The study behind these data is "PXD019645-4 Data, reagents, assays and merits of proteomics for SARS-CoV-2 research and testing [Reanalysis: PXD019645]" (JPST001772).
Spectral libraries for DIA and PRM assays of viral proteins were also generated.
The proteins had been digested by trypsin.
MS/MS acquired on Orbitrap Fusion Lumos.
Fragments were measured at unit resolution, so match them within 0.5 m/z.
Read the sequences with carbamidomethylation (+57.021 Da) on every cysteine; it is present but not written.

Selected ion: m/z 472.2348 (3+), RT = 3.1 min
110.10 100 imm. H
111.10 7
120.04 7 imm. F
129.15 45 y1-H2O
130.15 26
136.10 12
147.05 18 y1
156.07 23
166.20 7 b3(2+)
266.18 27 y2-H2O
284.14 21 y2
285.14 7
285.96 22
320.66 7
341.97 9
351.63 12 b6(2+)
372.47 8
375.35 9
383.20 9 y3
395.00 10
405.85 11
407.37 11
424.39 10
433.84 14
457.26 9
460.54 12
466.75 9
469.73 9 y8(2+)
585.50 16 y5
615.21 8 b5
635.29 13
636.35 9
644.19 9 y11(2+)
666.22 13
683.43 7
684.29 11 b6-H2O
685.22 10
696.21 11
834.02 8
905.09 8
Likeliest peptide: KSDFHSQMAVHK [99%]
Formula: C61H95N19O18S
Calculated mass: 1413.6823 Da
Intensity explained: 50%
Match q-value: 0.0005
Precursor neutral mass: 1413.683 Da
Residues whose order the peaks leave open: S2-D3, M8-A9